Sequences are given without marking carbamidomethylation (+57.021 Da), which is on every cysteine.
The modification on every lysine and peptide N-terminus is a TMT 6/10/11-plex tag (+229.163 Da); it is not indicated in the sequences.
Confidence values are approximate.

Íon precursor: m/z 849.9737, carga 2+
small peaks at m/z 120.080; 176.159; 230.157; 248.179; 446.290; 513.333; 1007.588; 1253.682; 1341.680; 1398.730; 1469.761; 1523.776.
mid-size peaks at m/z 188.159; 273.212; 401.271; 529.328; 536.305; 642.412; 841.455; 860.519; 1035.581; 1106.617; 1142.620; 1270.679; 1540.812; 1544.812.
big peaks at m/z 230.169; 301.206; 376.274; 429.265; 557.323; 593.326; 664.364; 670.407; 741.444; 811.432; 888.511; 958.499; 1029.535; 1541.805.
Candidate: AQQIAFFAGCK
P(correct): 0.99
Mods: only the fixed ones
Error: -0.0 ppm
Neutral mass: 1697.933 Da
Ions assigned: 376.274 (y1+) | 536.305 (y2+) | 593.326 (y3+) | 664.364 (y4+) | 811.432 (y5+) | 958.499 (y6+) | 1029.535 (y7+) | 1142.620 (y8+) | 1270.679 (y9+) | 1398.730 (y10+) | 301.206 (b1+) | 429.265 (b2+) | 557.323 (b3+) | 670.407 (b4+) | 741.444 (b5+) | 888.511 (b6+) | 1035.581 (b7+) | 1106.617 (b8+) | 273.212 (a1+) | 401.271 (a2+) | 529.328 (a3+) | 642.412 (a4+) | 860.519 (a6+) | 1007.588 (a7+) | 841.455 (p-NH3++) | 120.080 (immonium F) | 230.169 (tag ion)

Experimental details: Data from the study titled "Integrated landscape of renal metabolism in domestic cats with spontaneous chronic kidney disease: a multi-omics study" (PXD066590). Organism of origin: Felis catus. Sample details: material: kidney cortex. Peptides were generated by digestion with trypsin. Run on Orbitrap Fusion Lumos.